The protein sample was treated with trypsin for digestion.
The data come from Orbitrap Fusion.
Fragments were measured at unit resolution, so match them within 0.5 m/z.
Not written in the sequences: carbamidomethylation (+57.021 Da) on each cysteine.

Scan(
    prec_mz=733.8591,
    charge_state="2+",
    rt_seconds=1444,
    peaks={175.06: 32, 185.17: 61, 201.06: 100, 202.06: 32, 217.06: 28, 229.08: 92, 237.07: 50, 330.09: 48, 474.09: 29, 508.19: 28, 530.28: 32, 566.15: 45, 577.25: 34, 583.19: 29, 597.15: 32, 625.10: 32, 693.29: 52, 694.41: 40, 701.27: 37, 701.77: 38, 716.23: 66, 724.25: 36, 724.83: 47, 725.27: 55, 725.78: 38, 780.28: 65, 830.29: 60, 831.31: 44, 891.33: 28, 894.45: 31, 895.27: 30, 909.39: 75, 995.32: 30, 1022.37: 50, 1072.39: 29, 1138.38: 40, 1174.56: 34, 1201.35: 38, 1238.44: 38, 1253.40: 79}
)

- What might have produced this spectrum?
  VETDLESGQTIM[+15.9949]K [firm]

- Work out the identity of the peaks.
  201.06 = a2 | 229.08 = b2 | 330.09 = b3 | 508.19 = y4 | 693.29 = y6 | 724.83 = prec-H2O++ | 780.28 = y7 | 891.33 = y8-H2O | 909.39 = y8 | 1022.37 = y9 | 1238.44 = y11

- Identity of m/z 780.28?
  m/z 780.28, ion y7, the last 7 residues (SGQTIMK), charge 1+.

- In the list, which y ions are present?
  y4, y6, y7, y8, y9 and y11.